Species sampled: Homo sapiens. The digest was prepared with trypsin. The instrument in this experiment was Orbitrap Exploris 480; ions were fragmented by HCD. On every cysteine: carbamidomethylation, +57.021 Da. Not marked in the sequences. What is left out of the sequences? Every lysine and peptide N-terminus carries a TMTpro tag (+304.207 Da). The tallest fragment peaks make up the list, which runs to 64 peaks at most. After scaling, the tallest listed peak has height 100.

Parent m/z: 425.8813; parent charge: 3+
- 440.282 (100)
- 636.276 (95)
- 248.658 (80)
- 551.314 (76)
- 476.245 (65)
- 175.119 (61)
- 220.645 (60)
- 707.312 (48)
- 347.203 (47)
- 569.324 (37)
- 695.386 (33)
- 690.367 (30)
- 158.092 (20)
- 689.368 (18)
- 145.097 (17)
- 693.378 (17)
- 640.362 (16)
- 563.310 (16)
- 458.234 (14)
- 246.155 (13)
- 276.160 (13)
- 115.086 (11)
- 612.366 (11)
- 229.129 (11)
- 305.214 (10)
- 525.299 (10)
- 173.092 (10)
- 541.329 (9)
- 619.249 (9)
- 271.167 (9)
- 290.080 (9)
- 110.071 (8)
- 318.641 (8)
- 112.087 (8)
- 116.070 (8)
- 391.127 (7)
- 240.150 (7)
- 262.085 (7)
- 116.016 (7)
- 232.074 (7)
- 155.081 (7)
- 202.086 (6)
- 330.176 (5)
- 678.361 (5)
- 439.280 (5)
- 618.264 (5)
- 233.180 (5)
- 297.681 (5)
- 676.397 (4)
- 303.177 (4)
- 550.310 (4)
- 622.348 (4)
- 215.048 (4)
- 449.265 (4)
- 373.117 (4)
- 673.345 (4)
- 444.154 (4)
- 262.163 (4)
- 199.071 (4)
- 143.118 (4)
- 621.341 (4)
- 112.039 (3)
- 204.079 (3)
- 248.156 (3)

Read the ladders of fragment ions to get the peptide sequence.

Neutral mass 1274.622 Da (precursor m/z 425.8813, 3+).

Start at 19.018 (water plus a proton) and follow the y series from the C-terminus:
y1 175.119: +156.101 = R
y2 246.155: +71.036 = A
y3 347.203: +101.048 = T
y4 476.245: +129.042 = E
y5 636.276: +160.031 = C(+57.02)
y6 707.312: +71.036 = A
Subtracting the last y ion from MH+: 568.32 = a gap that may be T + Y, after taking off the terminal +304.21 (this step gives no order)

From a start of one proton (1.007), the b ions read from the N-terminal end:
b2 569.324: +568.317 = a gap that may be T + Y, after taking off the terminal +304.21 (this step gives no order)
b3 640.362: +71.038 = A

Result: <gap 568.317>ACETAR, incomplete where a mass is shown.

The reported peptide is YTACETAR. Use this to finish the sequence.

Gap 568.317 -> [+304.2071]-YT (568.318)
Its calculated mass is 1274.625 Da, and the precursor gives 1274.622.

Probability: 99%
Peak labels: 175.119 [y1+]; 246.155 [y2+]; 347.203 [y3+]; 476.245 [y4+]; 636.276 [y5+]; 318.641 [y5++]; 707.312 [y6+]; 569.324 [b2+]; 640.362 [b3+]; 158.092 [y1-NH3+]; 229.129 [y2-NH3+]; 330.176 [y3-NH3+]; 458.234 [y4-H2O+]; 618.264 [y5-H2O+]; 619.249 [y5-NH3+]; 551.314 [b2-H2O+]; 622.348 [b3-H2O+]; 440.282 [a1+]; 541.329 [a2+]; 612.366 [a3+]; 145.097 [TA-CO internal]; 155.081 [TA-H2O internal]; 173.092 [TA internal]; 204.079 [AC-CO internal]; 232.074 [AC internal]; 262.085 [CE-CO internal]; 290.080 [CE internal]; 373.117 [CET-H2O internal]; 391.127 [CET internal]; 112.087 [imm R-NH3]; 305.214 [whole tag]